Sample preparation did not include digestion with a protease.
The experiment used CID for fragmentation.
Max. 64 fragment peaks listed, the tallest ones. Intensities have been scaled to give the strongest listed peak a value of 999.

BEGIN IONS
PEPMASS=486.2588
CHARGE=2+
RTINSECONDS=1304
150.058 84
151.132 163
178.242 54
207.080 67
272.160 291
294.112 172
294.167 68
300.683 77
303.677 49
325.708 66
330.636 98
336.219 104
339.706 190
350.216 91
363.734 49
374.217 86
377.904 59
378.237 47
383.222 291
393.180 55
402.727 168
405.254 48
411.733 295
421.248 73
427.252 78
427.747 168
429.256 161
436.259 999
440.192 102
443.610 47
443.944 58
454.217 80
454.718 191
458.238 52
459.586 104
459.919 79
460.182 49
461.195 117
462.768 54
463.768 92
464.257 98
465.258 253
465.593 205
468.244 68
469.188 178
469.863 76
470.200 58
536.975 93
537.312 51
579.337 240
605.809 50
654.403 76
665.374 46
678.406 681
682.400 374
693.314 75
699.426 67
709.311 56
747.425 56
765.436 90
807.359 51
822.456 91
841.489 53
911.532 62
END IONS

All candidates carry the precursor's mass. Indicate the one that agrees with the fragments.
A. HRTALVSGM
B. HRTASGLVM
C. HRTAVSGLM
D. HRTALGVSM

Answer: A, HRTALVSGM. Compare the matched b and y ions: 12 for A, 4 for B, 4 for C and 6 for D.

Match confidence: 0.99
Peak assignments:
mz,ion
150.058,y1
207.080,y2
294.112,y3
393.180,y4
294.167,b2
579.337,b5
678.406,b6
339.706,b6^2+
765.436,b7
383.222,b7^2+
822.456,b8
411.733,b8^2+
747.425,b7-18
374.217,b7-18^2+
402.727,b8-18^2+